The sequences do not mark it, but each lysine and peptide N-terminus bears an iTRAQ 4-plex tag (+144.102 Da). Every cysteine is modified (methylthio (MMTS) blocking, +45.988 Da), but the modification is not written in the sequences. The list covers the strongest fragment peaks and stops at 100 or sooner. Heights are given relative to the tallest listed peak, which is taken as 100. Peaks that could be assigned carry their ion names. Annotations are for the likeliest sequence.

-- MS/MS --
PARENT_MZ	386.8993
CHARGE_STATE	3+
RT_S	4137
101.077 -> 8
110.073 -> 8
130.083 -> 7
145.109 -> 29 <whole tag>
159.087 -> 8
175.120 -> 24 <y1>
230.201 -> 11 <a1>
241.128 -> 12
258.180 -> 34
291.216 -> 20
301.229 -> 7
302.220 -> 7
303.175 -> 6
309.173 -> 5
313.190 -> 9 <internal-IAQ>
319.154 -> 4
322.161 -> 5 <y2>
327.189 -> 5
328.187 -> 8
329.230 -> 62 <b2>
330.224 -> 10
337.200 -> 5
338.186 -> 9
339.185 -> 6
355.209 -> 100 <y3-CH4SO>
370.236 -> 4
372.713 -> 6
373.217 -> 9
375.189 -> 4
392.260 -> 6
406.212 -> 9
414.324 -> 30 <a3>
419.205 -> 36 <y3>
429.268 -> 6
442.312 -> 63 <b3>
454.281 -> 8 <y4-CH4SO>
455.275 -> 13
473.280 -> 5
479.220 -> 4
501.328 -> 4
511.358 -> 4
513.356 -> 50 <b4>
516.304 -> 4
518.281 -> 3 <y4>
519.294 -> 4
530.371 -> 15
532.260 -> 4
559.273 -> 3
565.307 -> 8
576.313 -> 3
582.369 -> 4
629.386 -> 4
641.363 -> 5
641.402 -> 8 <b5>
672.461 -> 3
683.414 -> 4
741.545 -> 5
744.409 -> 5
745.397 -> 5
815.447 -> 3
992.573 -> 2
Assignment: IAIAQVPM(+15.99)R - secure
PTMs: oxidation on M8 | Elemental formula: C48[13C]3H91N14[15N]O13S | Monoisotopic mass: 1157.6712 Da | Error: +4.2 ppm | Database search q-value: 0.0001 | Source protein: Fructose-1,6-bisphosphatase (glpX, A0A2W1K1G0) | Position in protein: 44-52 | Taxon: Acidithiobacillus ferrooxidans | Observed mass: 1157.676 Da | Residues whose order the peaks leave open: I1-A2

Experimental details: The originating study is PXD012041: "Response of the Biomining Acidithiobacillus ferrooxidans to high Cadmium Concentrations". This sample is of Acidithiobacillus ferrooxidans ATCC 53993 origin. Enzyme used for proteolysis: trypsin. Which instrument? TripleTOF 5600.